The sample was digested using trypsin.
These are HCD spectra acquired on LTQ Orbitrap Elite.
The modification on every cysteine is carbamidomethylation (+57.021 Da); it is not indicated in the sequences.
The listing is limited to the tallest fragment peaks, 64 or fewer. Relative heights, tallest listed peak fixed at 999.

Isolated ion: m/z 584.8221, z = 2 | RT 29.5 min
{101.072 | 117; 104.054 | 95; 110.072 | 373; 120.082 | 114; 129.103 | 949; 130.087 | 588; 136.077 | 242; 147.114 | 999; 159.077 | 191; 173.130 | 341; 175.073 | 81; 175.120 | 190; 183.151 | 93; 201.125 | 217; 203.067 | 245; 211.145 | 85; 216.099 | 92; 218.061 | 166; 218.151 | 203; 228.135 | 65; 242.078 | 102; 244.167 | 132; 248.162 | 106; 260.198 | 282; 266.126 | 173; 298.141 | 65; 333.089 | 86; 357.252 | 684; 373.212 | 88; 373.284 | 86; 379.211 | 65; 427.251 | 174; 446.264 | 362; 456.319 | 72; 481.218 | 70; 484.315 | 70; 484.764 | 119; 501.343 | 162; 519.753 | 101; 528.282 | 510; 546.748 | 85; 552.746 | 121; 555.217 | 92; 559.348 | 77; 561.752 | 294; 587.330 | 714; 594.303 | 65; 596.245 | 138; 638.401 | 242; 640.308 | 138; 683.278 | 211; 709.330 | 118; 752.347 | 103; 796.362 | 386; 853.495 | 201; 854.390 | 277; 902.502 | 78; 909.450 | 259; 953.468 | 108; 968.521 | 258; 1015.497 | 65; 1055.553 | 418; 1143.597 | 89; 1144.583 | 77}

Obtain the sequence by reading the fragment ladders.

The precursor at m/z 584.8221, charge 2+, has a neutral mass of 1167.630 Da.

We read the y series from the C-terminus, starting from water plus a proton (19.018):
y1 147.114: +128.096 = K
y2 260.198: +113.084 = L/I
y3 373.284: +113.086 = L/I
y4 501.343: +128.059 = Q
y5 638.401: +137.058 = H
y7 853.495: +215.094 = possibly N + T, or Q + S
y8 968.521: +115.026 = D
y9 1055.553: +87.032 = S
The last y ion falls 113.08 short of MH+, which corresponds to L/I

The b-ion series, read from the N-terminus, with a start of 1.007 (one proton):
b2 201.125: +200.118 = possibly L/I + S, or T + V
b(n) 796.362: +595.237 = an open gap
b(n) 909.450: +113.088 = L/I
Remainder from the last b ion to MH+ minus water: 241.18 = possibly K + L/I

Partial sequence: LSD{215.094}HQLLK. Read L as L or I.

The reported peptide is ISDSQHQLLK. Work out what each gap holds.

215.094: SQ, 215.091 by calculation
Its calculated mass is 1167.625 Da, and the precursor gives 1167.630.

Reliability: secure, 99%
Peak labels: 101.072 = imm. Q, 110.072 = imm. H, 129.103 = y_1-H2O, 130.087 = y_1-NH3, 147.114 = y_1, 173.130 = a_2, 175.073 = internal SD-CO, 201.125 = b_2, 203.067 = internal SD, 216.099 = internal SQ, 260.198 = y_2, 266.126 = internal QH, 298.141 = b_3-H2O, 373.284 = y_3, 379.211 = internal HQL, 427.251 = y_7++, 481.218 = internal SQHQ, 484.315 = y_4-NH3, 484.764 = y_8++, 501.343 = y_4, 528.282 = y_9++, 638.401 = y_5, 796.362 = b_7, 853.495 = y_7, 909.450 = b_8, 968.521 = y_8, 1055.553 = y_9